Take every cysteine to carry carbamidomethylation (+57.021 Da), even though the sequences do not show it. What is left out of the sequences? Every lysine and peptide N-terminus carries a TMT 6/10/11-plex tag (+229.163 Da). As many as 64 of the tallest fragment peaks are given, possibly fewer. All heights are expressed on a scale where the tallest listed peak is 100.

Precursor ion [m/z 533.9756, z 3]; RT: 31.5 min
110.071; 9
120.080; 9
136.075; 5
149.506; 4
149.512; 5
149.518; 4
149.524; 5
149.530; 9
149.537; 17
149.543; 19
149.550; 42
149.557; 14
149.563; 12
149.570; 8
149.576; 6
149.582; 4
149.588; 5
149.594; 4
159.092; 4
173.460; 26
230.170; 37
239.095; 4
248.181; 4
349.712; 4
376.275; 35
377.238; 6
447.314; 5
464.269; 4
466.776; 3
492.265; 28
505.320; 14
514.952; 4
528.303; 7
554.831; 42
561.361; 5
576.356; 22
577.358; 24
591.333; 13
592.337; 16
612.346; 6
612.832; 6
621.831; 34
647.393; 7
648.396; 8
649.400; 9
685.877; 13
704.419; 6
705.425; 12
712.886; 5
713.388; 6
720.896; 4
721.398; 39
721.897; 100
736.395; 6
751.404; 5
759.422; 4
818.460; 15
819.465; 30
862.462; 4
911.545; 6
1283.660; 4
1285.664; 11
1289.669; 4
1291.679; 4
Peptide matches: not identified

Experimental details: Sample from Homo sapiens. Conditions of this sample: material: sperm from semen; clinical group: normal. Proteolysis was carried out with trypsin. Spectra were acquired by HCD fragmentation; the instrument was Orbitrap Fusion.